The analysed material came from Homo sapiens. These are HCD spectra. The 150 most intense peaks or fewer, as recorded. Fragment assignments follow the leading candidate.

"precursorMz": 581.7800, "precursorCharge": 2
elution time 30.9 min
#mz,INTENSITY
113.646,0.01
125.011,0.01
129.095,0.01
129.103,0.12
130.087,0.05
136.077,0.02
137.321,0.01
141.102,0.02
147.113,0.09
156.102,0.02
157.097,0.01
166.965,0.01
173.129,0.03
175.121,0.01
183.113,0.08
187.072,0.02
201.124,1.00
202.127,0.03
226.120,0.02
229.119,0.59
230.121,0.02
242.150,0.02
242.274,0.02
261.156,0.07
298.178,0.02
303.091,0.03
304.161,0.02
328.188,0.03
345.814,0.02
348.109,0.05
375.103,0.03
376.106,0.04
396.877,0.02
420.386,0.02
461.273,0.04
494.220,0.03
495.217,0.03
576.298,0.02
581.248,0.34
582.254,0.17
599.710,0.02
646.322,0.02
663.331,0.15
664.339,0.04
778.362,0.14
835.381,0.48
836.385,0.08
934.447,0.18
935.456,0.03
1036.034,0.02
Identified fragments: 129.103: y(1)-H2O | 130.087: y(1)-NH3 | 147.113: y(1) | 157.097: VG internal | 201.124: a(2) | 202.127: a(2) M+1 | 229.119: b(2) | 230.121: b(2) M+1 | 261.156: y(2) | 328.188: b(3) | 461.273: y(4) | 576.298: y(5) | 663.331: y(6) | 664.339: y(6) M+1 | 778.362: y(7) | 835.381: y(8) | 836.385: y(8) M+1 | 934.447: y(9) | 935.456: y(9) M+1
Putative IDs:
  DLVGN(+0.98)SDSLNK: high
Error: -5.1 ppm | Matched intensity: 73% | Bond coverage: 8 of 10 | Source protein: Golgin subfamily A member 4 (GOLGA4, Q13439) | Species: Homo sapiens | Neutral mass: 1161.545 Da | Residues the ladder does not order: D1-L2, S8-L9